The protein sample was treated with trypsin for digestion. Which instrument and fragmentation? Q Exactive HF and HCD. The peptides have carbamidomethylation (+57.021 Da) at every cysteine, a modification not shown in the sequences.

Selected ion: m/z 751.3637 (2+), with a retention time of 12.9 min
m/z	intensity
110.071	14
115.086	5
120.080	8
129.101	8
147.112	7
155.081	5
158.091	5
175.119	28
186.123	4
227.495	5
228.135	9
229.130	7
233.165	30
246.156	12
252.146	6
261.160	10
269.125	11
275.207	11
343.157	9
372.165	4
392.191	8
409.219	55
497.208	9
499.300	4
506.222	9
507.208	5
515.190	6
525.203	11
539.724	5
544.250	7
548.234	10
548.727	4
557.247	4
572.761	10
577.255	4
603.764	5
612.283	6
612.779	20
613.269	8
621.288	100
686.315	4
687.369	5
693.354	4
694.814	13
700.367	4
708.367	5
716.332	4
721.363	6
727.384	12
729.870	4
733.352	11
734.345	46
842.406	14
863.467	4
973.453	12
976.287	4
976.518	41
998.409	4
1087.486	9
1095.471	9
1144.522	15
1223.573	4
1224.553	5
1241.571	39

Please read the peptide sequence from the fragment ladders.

Precursor m/z 751.3637 at 2+ works out to 1500.713 Da neutral mass.

y ions in order from the C-terminus, measured from water plus a proton (19.018):
y1 147.112: +128.094 = K
y2 275.207: +128.095 = K
y4 499.300: +224.093 = a gap (could be H + S, in either order)
y6 727.384: +228.084 = a gap (could be M + P, or N + N, in either order)
y7 842.406: +115.022 = D
y8 973.453: +131.047 = M
y9 1087.486: +114.033 = N
y10 1144.522: +57.036 = G
y11 1241.571: +97.049 = P
From the last y ion to the intact peptide (MH+): 260.15 = a gap (could be F + L/I, in either order)

Combined: <gap 260.15>PGNMD<gap 228.084><gap 224.093>KK. These steps give only the mass of each gap.

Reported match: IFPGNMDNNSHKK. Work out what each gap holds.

260.15 = IF (calculated 260.152)
228.084 = NN (calculated 228.086)
224.093 = SH (calculated 224.091)
Its calculated mass is 1500.714 Da, and the precursor gives 1500.713.

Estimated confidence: 0.99
Explained peaks: immonium H 110.071; immonium F 120.080; y1-H2O 129.101; y1 147.112; internal PG 155.081; a2 233.165; b2 261.160; internal PGN 269.125; y2 275.207; y4 499.300; internal PGNMD 515.190; y9^2+ 544.250; y10^2+ 572.761; y11-H2O^2+ 612.283; y11-NH3^2+ 612.779; y11^2+ 621.288; y12-NH3^2+ 686.315; y12^2+ 694.814; y6 727.384; y7 842.406; y8 973.453; y9 1087.486; y10 1144.522; y11-NH3 1224.553; y11 1241.571